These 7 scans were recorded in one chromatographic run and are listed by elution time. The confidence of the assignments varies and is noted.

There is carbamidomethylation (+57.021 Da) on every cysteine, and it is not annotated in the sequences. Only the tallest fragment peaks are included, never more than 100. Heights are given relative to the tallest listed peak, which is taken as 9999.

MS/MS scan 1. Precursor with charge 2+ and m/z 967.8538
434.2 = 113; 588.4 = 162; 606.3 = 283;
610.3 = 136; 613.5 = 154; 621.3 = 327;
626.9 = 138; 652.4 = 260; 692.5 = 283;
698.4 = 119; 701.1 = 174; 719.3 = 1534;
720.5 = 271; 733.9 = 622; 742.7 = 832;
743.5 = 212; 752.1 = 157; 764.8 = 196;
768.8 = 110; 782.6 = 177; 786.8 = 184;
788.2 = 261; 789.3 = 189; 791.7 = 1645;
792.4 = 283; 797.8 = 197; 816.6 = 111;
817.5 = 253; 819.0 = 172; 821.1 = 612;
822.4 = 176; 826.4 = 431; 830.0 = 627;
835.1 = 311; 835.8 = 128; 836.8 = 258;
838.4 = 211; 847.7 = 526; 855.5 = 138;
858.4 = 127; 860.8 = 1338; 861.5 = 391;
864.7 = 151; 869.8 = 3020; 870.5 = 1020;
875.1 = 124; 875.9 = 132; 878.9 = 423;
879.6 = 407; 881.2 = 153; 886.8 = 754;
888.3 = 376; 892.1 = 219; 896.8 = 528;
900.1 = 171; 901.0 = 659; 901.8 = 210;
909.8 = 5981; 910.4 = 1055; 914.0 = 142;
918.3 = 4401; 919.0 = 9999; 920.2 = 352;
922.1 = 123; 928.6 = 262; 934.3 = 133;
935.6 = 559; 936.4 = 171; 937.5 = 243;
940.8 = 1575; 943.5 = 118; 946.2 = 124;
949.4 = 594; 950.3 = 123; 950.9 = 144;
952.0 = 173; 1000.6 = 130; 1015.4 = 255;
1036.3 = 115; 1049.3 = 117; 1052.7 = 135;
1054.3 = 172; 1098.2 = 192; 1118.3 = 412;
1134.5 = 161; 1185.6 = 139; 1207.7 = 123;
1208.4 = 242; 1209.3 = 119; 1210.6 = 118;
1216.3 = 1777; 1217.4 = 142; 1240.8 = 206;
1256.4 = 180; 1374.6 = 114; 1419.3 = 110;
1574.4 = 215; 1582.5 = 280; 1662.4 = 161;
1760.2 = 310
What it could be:
* GQS(ph)PRIS(ph)ETS(ph)AM(ox)CVR: likely
* GQS(ph)PRIS(ph)ET(ph)SAM(ox)CVR: unlikely
Same sequence; the site is what is uncertain.
Source protein: Synaptonemal complex protein 2 (Sycp2, Q9CUU3) | Residues: 1138-1152 | Taxon: Mus musculus
Ions assigned (best match):
mz,ion
652.4,y5
1216.3,y9
1582.5,y12 +PRI
791.7,y12++
606.3,b5
719.3,b6 +I
1015.4,b8 +S(ph)E
822.4,y7-H3PO4
1118.3,y9-H3PO4
826.4,y13-H3PO4++
621.3,b6-H3PO4
788.2,b7-H3PO4
1256.4,b11-H3PO4
919.0,prec-H3PO4++
1217.4,y9 M+1

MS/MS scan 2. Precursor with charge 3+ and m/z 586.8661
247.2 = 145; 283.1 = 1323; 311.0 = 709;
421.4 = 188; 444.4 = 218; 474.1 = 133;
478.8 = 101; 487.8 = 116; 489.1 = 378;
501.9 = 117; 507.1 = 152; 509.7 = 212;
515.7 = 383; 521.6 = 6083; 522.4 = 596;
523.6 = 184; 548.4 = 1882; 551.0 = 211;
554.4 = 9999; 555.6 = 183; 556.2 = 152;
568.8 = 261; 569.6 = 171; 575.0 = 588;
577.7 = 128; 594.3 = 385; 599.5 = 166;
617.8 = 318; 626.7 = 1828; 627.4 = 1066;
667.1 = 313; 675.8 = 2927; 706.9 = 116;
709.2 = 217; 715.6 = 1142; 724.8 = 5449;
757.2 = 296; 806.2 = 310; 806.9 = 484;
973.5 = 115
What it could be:
* FYYSSGS(ph)S(ph)S(ph)PTHAK: unlikely
* FYYSSGS(ph)SS(ph)PT(ph)HAK: unlikely
* FYYSSGSS(ph)S(ph)PT(ph)HAK: unlikely
* FYYSSGS(ph)S(ph)SPT(ph)HAK: unlikely
Same sequence; the site is what is uncertain.
Ions assigned (best match):
mz,ion
444.4,y7++
724.8,y12++
806.2,y13++ +Y
311.0,b2 +FY
551.0,y10-H3PO4++
594.3,y11-H3PO4++
675.8,y12-H3PO4++
715.6,y12-H2O++
757.2,y13-H3PO4++
283.1,a2
554.4,prec-H3PO4+++

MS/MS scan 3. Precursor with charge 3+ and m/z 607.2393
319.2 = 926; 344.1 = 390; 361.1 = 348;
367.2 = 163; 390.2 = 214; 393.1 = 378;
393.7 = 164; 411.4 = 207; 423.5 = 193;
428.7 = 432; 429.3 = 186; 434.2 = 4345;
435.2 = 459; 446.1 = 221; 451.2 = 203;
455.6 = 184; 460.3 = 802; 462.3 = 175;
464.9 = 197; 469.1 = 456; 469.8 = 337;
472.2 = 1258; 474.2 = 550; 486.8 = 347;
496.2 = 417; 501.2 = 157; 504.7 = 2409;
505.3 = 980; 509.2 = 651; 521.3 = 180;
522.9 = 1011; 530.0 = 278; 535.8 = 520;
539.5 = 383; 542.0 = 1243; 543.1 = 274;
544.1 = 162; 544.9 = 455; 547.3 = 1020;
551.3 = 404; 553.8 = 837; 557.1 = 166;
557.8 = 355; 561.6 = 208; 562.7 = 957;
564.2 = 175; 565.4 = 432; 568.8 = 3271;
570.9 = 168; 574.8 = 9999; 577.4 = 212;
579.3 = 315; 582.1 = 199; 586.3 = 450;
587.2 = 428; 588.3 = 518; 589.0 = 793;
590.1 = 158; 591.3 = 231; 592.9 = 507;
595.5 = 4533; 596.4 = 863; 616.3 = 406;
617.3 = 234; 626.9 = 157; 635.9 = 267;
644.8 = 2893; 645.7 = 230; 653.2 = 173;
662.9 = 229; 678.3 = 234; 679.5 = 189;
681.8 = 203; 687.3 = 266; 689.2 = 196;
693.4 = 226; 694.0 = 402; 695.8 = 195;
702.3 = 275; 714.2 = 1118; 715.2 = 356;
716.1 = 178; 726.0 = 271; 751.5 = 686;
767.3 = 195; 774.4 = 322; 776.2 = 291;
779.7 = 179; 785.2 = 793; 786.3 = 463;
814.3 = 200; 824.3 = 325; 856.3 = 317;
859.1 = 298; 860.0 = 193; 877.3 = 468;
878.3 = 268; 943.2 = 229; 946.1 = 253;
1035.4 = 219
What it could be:
* S(ph)RTAS(ph)LTSAAS(ph)IDGSR: possible
* SRT(ph)AS(ph)LTSAAS(ph)IDGSR: unlikely
* S(ph)RT(ph)ASLTSAAS(ph)IDGSR: unlikely
Same sequence; the site is what is uncertain.
Source protein: Protein NDRG2 (Ndrg2, Q9QYG0) | Residues: 328-343 | Taxon: Mus musculus
Ions assigned (best match):
mz,ion
319.2,y3 +GSR
434.2,y4 +D
547.3,y5 +I
714.2,y6 +S(ph)
856.3,y8 +AA
472.2,y9++ +S
522.9,y10++ +T
496.2,b4
776.2,b6 +S(ph)L
877.3,b7 +T
1035.4,b9 +SA
553.8,b10++ +A
616.3,y6-H3PO4
687.3,y7-H3PO4
678.3,b6-H3PO4
390.2,b7-H3PO4++
504.7,b10-H3PO4++
588.3,b11-H3PO4++
644.8,b12-H3PO4++
702.3,b13-H3PO4++
774.4,b15-H3PO4++
574.8,prec-H3PO4+++
435.2,y4 M+1
715.2,y6 M+1
878.3,b7 M+1

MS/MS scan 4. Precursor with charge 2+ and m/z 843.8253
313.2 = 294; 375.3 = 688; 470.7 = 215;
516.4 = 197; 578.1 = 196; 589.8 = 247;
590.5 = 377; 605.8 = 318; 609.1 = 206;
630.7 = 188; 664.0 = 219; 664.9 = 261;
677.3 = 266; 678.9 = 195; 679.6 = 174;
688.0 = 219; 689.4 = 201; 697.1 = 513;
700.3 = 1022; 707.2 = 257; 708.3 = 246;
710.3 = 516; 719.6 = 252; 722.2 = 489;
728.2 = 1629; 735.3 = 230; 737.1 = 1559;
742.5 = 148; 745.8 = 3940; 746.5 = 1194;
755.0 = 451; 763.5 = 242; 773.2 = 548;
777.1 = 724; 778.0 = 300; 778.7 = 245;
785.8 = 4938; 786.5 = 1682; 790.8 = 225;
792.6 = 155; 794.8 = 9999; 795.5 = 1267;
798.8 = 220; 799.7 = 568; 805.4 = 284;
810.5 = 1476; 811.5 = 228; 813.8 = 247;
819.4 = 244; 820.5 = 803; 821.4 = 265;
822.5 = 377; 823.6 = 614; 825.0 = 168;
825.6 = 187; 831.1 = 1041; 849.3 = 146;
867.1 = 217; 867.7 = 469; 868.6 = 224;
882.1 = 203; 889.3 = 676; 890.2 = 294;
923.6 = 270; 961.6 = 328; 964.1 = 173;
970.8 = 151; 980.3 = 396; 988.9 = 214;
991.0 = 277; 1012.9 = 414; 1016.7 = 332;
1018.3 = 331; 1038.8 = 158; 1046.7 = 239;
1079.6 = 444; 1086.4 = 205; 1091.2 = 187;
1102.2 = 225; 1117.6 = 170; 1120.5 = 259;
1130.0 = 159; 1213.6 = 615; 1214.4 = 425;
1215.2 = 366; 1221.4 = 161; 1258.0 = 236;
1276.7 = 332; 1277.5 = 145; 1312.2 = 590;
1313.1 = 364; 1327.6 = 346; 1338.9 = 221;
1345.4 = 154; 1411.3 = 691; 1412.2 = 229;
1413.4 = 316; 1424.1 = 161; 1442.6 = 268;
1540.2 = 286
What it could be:
* RS(ph)SS(ph)ELS(ph)PEVVEK: likely
* RSS(ph)S(ph)ELS(ph)PEVVEK: unlikely
* RS(ph)S(ph)SELS(ph)PEVVEK: unlikely
Same sequence; the site is what is uncertain.
Source protein: Serine/arginine repetitive matrix protein 2 (Srrm2, Q8BTI8) | Residues: 1337-1349 | Taxon: Mus musculus
Ions assigned (best match):
mz,ion
375.3,y3 +VEK
700.3,y6 +PEV
1276.7,y10
707.2,b5
820.5,b6 +L
1213.6,b9 +S(ph)PE
313.2,b3-H3PO4
889.3,b7-H3PO4
1442.6,b12-H3PO4
794.8,prec-H3PO4++
821.4,b6 M+1
890.2,b7-H3PO4 M+1
1277.5,y10 M+1

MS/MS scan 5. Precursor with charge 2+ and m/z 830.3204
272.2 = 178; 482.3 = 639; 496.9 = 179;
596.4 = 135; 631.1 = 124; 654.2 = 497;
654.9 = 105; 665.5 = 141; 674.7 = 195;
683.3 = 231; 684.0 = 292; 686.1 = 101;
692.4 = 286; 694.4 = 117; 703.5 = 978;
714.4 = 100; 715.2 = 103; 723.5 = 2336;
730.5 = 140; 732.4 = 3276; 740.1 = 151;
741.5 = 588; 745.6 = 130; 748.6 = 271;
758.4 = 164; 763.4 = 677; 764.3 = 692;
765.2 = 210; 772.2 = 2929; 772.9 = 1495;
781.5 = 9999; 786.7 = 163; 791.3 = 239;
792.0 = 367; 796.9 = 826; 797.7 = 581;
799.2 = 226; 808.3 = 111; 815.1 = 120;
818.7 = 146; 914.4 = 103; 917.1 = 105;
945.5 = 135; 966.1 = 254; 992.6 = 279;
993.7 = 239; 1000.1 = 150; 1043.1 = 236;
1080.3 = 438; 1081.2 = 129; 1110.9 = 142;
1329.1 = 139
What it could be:
* SS(ph)PQHS(ph)LS(ph)NPLPR: probable
* S(ph)SPQHS(ph)LS(ph)NPLPR: unlikely
Same sequence; the site is what is uncertain.
Intensity explained: 42% | Source protein: Isoform 2 of Serine/threonine-protein kinase tousled-like 2 (Tlk2, O55047-2) | Residues: 110-122 | Taxon: Mus musculus
Ions assigned (best match):
mz,ion
482.3,y4
763.4,y6 +S(ph)N
703.5,y11++
945.5,y8-H3PO4
654.2,y11-H3PO4++
799.2,b7-H3PO4
1080.3,b9-H3PO4
781.5,prec-H3PO4++
1081.2,b9-H3PO4 M+1

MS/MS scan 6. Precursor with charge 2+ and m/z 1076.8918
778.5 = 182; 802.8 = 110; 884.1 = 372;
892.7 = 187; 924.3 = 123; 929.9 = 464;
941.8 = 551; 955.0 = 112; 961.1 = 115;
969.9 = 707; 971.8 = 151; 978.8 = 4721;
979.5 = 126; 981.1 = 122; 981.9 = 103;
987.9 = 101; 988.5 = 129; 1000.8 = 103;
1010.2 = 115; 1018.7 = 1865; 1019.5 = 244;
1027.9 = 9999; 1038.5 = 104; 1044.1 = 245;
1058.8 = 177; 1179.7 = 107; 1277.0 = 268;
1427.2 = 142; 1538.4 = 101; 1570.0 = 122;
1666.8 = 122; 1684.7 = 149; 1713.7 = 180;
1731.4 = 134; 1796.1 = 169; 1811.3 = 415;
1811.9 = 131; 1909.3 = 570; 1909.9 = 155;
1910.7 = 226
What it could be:
* TAS(ph)ETRS(ph)EGS(ph)EYEEIPK: possible
* TAS(ph)ET(ph)RSEGS(ph)EYEEIPK: unlikely
* TASET(ph)RS(ph)EGS(ph)EYEEIPK: unlikely
* T(ph)ASETRS(ph)EGS(ph)EYEEIPK: unlikely
Same sequence; the site is what is uncertain.
Source protein: Protein PRRC2A (Prrc2a, Q7TSC1) | Residues: 1081-1097 | Taxon: Mus musculus
Ions assigned (best match):
mz,ion
1909.3,b15
941.8,y15-H3PO4++
924.3,b8-H3PO4
1277.0,b11-H3PO4
1811.3,b15-H3PO4
1027.9,prec-H3PO4++

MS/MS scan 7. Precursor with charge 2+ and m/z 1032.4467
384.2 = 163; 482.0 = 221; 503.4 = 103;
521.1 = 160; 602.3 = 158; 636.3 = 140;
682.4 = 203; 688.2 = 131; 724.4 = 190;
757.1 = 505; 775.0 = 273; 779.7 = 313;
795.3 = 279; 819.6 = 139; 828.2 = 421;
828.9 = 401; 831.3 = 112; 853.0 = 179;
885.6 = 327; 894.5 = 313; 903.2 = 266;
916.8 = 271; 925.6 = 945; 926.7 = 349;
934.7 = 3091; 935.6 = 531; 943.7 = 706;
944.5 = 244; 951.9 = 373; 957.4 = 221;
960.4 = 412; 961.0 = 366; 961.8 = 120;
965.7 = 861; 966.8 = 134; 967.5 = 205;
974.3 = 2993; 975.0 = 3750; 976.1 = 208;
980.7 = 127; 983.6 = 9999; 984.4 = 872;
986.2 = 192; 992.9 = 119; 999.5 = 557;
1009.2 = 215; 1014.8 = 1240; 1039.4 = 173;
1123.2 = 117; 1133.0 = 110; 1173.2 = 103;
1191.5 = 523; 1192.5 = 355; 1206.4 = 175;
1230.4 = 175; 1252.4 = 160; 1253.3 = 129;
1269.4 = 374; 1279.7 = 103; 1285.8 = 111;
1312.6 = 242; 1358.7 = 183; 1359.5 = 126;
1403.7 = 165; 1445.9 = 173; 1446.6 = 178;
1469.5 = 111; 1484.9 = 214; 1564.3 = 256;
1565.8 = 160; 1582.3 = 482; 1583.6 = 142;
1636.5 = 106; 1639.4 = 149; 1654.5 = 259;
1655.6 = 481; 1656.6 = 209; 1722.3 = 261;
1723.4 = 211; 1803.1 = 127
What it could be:
* SGPS(ph)PLSS(ph)PNGKLTVAS(ph)PK: likely
* S(ph)GPSPLSS(ph)PNGKLTVAS(ph)PK: unlikely
* SGPS(ph)PLS(ph)SPNGKLTVAS(ph)PK: unlikely
Same sequence; the site is what is uncertain.
Source protein: Ankyrin repeat domain-containing protein 17 (Ankrd17, Q99NH0) | Residues: 1689-1707 | Taxon: Mus musculus
Ions assigned (best match):
mz,ion
482.0,y4
682.4,y6 +TV
795.3,y7 +L
1191.5,y11
1655.6,y15
828.2,y15++
960.4,y17++ +PS(ph)
1269.4,b12
521.1,b6-H3PO4
775.0,b8-H3PO4
986.2,b10-H3PO4
983.6,prec-H3PO4++
1192.5,y11 M+1
1656.6,y15 M+1

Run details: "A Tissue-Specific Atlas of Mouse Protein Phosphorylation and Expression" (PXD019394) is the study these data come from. Derived from Mus musculus. Digestion was done with trypsin. Instrument: LTQ Orbitrap; fragmentation: CID. Low-resolution MS/MS; allow 0.5 m/z on fragment masses.